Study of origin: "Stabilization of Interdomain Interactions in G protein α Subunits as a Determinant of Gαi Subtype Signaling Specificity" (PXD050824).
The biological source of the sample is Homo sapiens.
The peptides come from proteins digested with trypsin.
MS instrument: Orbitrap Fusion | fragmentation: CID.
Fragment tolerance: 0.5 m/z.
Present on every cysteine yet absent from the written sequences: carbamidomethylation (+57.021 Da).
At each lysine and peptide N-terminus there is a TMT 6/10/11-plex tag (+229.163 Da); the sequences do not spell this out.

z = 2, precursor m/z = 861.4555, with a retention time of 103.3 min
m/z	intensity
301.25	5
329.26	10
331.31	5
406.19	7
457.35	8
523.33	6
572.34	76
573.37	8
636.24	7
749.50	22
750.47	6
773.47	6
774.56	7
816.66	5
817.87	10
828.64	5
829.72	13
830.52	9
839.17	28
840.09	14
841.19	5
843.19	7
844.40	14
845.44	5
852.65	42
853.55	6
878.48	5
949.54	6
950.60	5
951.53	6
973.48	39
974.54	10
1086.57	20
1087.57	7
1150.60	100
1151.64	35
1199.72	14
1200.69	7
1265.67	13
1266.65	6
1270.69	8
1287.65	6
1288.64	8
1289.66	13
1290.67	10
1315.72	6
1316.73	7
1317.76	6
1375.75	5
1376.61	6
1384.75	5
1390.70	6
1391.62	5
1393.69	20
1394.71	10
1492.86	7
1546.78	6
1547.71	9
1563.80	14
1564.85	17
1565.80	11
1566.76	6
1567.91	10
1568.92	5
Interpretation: VQDSNAEILANYR, 99%
Mods: only the fixed ones
Error: +1.0 ppm
Intensity explained: 67%
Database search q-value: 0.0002
Protein: Uveal autoantigen with coiled-coil domains and ankyrin repeats (UACA, Q9BZF9)
Protein positions: 942-954
Measured neutral mass: 1720.896 Da
Fragment annotation: 301.25 is a1, 329.26 is b1, 457.35 is b2, 523.33 is y4, 572.34 is b3, 573.37 is b3 13C, 636.24 is y5, 749.50 is y6, 750.47 is y6 13C, 773.47 is b5, 844.40 is b6, 845.44 is b6 13C, 852.65 is precursor-18^2, 878.48 is y7, 949.54 is y8, 950.60 is y8 13C, 973.48 is b7, 974.54 is b7 13C, 1086.57 is b8, 1087.57 is b8 13C, 1150.60 is y10, 1151.64 is y10 13C, 1199.72 is b9, 1200.69 is b9 13C, 1265.67 is y11, 1266.65 is y11 13C, 1270.69 is b10, 1375.75 is y12-18, 1376.61 is y12-17, 1384.75 is b11, 1393.69 is y12, 1394.71 is y12 13C, 1547.71 is b12